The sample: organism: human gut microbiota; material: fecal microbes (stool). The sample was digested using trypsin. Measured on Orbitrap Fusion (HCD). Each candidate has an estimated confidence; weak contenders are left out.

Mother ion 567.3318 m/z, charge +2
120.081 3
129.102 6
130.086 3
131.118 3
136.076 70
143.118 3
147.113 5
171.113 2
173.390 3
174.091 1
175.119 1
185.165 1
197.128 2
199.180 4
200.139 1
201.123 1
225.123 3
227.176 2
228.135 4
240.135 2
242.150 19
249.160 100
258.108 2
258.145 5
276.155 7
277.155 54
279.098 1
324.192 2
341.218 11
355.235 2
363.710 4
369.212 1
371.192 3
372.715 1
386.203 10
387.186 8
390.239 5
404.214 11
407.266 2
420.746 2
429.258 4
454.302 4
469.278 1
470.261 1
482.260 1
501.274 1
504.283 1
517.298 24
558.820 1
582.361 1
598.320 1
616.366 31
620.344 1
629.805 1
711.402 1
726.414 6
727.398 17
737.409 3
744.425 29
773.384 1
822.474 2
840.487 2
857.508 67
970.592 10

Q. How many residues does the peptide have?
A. Its length is 9 residues.

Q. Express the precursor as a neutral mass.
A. 1132.649 Da, found by subtracting 1.00728 from the m/z and multiplying the difference by 2.

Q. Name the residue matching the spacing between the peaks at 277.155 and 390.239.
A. It works out to 113.084, which fits leucine or isoleucine (L/I) (residue mass 113.084).

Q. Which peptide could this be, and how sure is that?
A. YLLQVLQEK
Confidence: confident, 99%

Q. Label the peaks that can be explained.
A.
- a2, 249.160
- Y immonium, 136.076
- y7, 857.508
- b2, 277.155
- y5, 616.366
- y6, 744.425
- y4, 517.298
- internal LQ, 242.150
- y6-NH3, 727.398
- internal LQV, 341.218
- y3, 404.214
- y8, 970.592
- y3-H2O, 386.203
- y3-NH3, 387.186
- y2, 276.155
- y1-H2O, 129.102
- y6-H2O, 726.414
- y2-H2O, 258.145
- y1, 147.113
- b3, 390.239
- internal QV, 228.135
- internal LL-CO, 199.180
- y6-H2O++, 363.710
- internal LLQV, 454.302
- y7++, 429.258
- internal LQE, 371.192
- y1-NH3, 130.086
- internal LL, 227.176
- internal QE, 258.108
- internal LLQ, 355.235
- y7-NH3++, 420.746
- y6++, 372.715
- prec-NH3++, 558.820
- internal VLQE, 470.261
- internal QVLQ, 469.278
- internal QV-CO, 200.139
- b4-NH3, 501.274

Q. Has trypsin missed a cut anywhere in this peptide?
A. No, none.

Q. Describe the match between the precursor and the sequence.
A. Taking 567.3319 as the calculated m/z, the error equals -0.1 ppm.

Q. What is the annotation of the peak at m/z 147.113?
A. m/z 147.113, ion y1, the last residue (K), charge 1+.